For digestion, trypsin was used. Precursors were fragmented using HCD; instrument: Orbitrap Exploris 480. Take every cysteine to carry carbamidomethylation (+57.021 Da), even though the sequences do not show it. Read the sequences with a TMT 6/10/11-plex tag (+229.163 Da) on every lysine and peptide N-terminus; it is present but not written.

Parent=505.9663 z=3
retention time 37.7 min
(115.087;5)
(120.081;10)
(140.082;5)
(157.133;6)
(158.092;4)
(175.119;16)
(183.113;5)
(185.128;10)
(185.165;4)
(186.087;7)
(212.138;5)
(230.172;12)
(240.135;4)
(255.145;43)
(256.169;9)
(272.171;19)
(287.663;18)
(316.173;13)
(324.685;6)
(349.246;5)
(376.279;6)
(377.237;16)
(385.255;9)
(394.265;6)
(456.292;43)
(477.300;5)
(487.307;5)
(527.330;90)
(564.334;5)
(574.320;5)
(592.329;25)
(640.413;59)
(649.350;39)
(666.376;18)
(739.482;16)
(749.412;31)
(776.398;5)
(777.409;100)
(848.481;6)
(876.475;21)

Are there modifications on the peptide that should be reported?
No reportable modification.

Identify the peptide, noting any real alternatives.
{"FQSGQVLAALPR": "99%"}

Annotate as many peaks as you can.
777.409 is b5, 527.330 is y5, 640.413 is y6, 255.145 is y2-NH3, 456.292 is y4, 649.350 is b4, 749.412 is a5, 592.329 is b3, 876.475 is b6, 272.171 is y2, 377.237 is b1, 175.119 is y1, 739.482 is y7, 230.172 is tag ion, 120.081 is immonium F, 185.128 is internal-LA, 385.255 is y3, 186.087 is internal-GQ, 157.133 is internal-LA-CO, 848.481 is a6, 477.300 is a2, 574.320 is b3-H2O, 564.334 is a3, 349.246 is a1, 158.092 is y1-NH3

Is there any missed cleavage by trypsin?
Zero.

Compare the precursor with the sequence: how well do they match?
The deviation from the calculated m/z of 505.9663 is -0.1 ppm.